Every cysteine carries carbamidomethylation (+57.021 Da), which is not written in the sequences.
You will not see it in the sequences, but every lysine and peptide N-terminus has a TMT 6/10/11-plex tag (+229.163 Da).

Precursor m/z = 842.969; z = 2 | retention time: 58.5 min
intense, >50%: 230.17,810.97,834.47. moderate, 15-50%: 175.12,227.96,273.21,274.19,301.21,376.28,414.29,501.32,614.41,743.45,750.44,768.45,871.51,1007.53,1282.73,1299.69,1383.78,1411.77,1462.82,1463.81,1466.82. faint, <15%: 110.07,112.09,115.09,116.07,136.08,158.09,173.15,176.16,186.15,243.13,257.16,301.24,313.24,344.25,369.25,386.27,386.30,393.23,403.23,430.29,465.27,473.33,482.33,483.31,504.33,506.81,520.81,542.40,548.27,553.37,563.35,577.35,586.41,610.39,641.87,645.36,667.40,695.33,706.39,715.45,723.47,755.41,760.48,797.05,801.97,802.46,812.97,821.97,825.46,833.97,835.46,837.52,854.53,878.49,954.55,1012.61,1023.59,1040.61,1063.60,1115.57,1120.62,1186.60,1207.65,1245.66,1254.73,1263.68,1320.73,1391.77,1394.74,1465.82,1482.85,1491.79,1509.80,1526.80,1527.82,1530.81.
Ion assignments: 376.28 y1 +K | 504.33 y2 +Q | 667.40 y3 +Y | 301.21 b1 +A | 414.29 b2 +L | 501.32 b3 +S | 614.41 b4 +I | 743.45 b5 +E | 871.51 b6 +Q | 750.44 y4-CH4SO | 878.49 y5-CH4SO | 1007.53 y6-CH4SO | 1120.62 y7-CH4SO | 1207.65 y8-CH4SO | 1320.73 y9-CH4SO | 483.31 b3-H2O | 954.55 b7-CH4SO | 1245.66 b9-CH4SO | 273.21 a1 | 386.30 a2 | 473.33 a3 | 586.41 a4 | 715.45 a5 | 810.97 prec-CH4SO^2+ | 833.97 prec-H2O^2+ | 136.08 Y immonium | 230.17 intact tag
Proposed peptide: ALSIEQM(+15.99)YQK (secure)
Chemical formula: C69[13C]8H127N15[15N]2O22S; Matched intensity: 44%; Protein match: DNA topoisomerase 2 (Top2, P15348); Protein positions: 7-16; Taxon: Drosophila melanogaster; Measured neutral mass: 1683.923 Da; Residues the ladder does not order: none

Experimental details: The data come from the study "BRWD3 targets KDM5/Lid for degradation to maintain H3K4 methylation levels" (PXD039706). The specimen is from Drosophila melanogaster. The sample: material: embryos; time: 18-24 h after egg laying; extract: anti-HA immunoprecipitation; mixed conditions: BRWD3-HA IP and Oregon-R control IP, 3 replicates each. The enzyme used for digestion was trypsin. MS/MS on Orbitrap Fusion, fragmentation by HCD.